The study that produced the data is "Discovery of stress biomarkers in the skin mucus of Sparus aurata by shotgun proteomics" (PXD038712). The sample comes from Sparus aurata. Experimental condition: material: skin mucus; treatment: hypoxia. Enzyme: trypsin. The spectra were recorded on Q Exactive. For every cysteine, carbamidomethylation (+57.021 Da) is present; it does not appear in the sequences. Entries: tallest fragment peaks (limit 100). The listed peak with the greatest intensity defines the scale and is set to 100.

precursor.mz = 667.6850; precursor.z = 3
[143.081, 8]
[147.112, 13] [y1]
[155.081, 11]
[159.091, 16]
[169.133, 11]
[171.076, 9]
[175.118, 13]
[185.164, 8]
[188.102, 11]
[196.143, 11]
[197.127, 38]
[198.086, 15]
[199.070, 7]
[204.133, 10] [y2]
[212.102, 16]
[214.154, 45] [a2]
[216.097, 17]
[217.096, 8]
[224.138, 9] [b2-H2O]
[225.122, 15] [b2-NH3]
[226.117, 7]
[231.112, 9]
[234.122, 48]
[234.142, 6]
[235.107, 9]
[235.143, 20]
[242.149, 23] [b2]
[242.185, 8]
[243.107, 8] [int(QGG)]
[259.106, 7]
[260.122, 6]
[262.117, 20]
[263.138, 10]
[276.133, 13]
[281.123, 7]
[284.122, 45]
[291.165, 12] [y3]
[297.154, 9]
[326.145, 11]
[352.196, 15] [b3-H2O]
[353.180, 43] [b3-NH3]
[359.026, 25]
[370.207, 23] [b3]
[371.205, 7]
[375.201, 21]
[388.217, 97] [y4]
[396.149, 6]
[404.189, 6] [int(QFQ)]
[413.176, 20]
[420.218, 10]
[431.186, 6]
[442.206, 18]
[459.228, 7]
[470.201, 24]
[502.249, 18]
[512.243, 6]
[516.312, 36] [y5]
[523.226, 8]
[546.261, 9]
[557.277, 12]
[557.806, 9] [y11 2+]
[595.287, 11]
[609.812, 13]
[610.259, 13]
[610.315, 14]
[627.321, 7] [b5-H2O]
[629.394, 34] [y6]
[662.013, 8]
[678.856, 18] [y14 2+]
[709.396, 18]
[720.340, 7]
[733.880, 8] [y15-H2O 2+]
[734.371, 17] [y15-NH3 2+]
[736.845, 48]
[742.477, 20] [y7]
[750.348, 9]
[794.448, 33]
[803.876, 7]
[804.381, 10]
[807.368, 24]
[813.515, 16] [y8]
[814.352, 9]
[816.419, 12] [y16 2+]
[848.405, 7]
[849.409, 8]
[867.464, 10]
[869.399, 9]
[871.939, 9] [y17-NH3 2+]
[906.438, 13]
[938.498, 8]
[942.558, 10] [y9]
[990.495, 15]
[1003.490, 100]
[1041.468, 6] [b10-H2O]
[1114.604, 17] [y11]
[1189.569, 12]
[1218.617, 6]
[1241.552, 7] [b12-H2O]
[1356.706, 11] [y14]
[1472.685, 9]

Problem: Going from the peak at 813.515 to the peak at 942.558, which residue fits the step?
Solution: Observed 129.043, residue mass 129.043, matched to glutamate (E).

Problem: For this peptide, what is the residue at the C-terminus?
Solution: Lysine, K.

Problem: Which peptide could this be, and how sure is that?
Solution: QIQFQGGQGDEAILKPSGK
P(correct): 0.99
Other possibilities: none

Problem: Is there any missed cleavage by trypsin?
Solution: No.

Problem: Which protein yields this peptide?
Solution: Osteoclast-stimulating factor 1 (myo1eb, A0A671UE07), residues 894 to 912.

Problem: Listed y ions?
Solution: y1, y2, y3, y4, y5, y6, y7, y8, y9, y11, y14 and y16.